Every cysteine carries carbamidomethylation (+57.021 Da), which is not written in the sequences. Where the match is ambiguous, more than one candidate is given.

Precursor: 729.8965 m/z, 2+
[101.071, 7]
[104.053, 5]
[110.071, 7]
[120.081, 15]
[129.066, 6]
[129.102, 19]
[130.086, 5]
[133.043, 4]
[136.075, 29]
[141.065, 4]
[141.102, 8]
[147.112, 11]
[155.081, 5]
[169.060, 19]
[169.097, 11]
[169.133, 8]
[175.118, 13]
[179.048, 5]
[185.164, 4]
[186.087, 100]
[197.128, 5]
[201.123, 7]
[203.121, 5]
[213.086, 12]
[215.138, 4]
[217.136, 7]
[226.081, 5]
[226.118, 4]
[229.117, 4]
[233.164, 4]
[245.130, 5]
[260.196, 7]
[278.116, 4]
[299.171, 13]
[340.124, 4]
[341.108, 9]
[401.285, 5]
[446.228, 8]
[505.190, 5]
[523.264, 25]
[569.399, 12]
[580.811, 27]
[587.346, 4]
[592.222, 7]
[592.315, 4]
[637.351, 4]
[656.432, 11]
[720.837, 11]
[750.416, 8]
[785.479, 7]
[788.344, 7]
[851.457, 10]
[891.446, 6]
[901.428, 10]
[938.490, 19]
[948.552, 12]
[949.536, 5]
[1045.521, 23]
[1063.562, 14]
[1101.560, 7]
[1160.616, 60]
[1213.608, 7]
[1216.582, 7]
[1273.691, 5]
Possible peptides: {"GQLPDYESPVILK": 0.99}
Error: +1.3 ppm | Bonds covered: 8 of 12 | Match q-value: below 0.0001 | Protein: Developmentally-regulated GTP-binding protein 1-like isoform X1 (LOC116296875, A0A6P8HZJ7) | Position in protein: 298-310 | Neutral mass: 1457.778 Da | Stretches of unproven order: G1-Q2, D5-Y6, P9-I11
Assigned peaks:
| m/z | ion |
|---|---|
| 101.071 | immonium Q |
| 129.102 | y1-H2O |
| 130.086 | y1-NH3 |
| 136.075 | immonium Y |
| 147.112 | y1 |
| 169.060 | b2-NH3 |
| 169.133 | int. PV-CO |
| 186.087 | b2 |
| 197.128 | int. PV |
| 213.086 | int. PD |
| 260.196 | y2 |
| 299.171 | b3 |
| 505.190 | int. PDYE |
| 569.399 | y5 |
| 580.811 | y10++ |
| 592.222 | int. PDYES |
| 637.351 | y11++ |
| 656.432 | y6 |
| 785.479 | y7 |
| 1063.562 | y9 |
| 1160.616 | y10 |
| 1273.691 | y11 |

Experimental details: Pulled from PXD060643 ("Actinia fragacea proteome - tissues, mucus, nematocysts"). The biological material was derived from Actinia fragacea. Conditions of this sample: material: nematocysts; extract: SDT buffer protein extract, trypsin digest. Digestion of the proteins employed trypsin. Instrument | Q Exactive HF.